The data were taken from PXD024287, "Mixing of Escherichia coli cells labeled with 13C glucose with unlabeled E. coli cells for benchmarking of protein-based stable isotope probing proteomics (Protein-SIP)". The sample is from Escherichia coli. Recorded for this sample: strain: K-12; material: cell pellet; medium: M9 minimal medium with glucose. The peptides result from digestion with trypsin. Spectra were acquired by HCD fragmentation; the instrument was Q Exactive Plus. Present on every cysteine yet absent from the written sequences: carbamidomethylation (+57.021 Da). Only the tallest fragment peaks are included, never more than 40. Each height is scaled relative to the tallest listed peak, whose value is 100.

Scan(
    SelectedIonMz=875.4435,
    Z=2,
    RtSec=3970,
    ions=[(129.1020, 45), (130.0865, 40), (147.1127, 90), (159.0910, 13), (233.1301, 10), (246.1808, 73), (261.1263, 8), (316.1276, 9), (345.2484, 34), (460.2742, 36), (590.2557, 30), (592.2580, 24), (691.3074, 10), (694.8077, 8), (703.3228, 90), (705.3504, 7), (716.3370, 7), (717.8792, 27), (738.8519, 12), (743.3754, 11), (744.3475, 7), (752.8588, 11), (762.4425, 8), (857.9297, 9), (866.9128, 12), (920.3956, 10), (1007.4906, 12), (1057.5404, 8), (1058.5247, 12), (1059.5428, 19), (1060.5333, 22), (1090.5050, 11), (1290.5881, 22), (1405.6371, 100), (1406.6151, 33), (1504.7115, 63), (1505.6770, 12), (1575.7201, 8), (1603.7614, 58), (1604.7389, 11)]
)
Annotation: y1 147.11, y2 246.18, y3 345.25, y4 460.27, y9 1007.49, y13++ 717.88, b2 316.13, b6 743.38, b11 1290.59, b12 1405.64, b12++ 703.32, b13 1504.71, b13++ 752.86, b14 1603.76, y1-H2O 129.10, y1-NH3 130.09, b12-NH3++ 694.81, b13-NH3++ 744.35, imm. W 159.09
Assignment: WEGITRPYSAEDVVK [90%]
Modified residues: none | Chemical formula: C79H120N20O25 | Calculated mass: 1748.8733 Da | Precursor error: -0.5 ppm | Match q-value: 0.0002 | From protein: Isocitrate lyase (aceA, P0A9G6) | Protein positions: 20-34 | Organism: Escherichia coli | Stretches of unproven order: W1-E2, G3-R6, P7-E11